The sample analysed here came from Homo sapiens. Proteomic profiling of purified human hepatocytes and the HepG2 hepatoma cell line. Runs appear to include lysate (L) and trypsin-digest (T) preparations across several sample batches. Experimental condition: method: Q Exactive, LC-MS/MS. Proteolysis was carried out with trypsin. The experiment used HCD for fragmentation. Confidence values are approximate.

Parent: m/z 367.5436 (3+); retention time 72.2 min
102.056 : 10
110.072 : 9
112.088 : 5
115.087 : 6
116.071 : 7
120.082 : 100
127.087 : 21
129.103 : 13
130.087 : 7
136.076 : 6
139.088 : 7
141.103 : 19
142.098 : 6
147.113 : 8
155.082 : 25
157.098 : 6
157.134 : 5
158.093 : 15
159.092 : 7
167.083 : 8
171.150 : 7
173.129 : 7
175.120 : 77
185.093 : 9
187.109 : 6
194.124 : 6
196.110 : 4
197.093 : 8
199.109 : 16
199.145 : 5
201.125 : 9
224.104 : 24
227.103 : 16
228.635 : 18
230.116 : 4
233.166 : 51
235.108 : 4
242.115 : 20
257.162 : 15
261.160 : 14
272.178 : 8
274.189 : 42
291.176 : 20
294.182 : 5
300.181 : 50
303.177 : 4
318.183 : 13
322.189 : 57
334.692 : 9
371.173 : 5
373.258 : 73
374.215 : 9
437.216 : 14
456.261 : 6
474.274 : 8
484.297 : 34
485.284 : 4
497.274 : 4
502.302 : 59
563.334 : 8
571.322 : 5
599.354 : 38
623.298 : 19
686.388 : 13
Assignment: FIGPSPEVVR
Certainty: 0.99
Monoisotopic mass: 1099.6026 Da; Bonds covered: 8 of 9; Protein's organism: Homo sapiens
Ions assigned:
  175.120 y1
  274.189 y2
  373.258 y3
  502.302 y4
  599.354 y5
  300.181 y5^2+
  686.388 y6
  261.160 b2
  318.183 b3
  158.093 y1-NH3
  257.162 y2-NH3
  291.176 y5-H2O^2+
  334.692 y6-H2O^2+
  233.166 a2
  127.087 internal GP-CO
  155.082 internal GP
  157.098 internal PS-CO
  167.083 internal PS-H2O
  171.150 internal VV-CO
  185.093 internal PS
  199.109 internal PE-CO
  199.145 internal VV
  224.104 internal GPS-H2O
  227.103 internal PE
  242.115 internal GPS
  102.056 E immonium
  112.088 R-NH3 immonium
  120.082 F immonium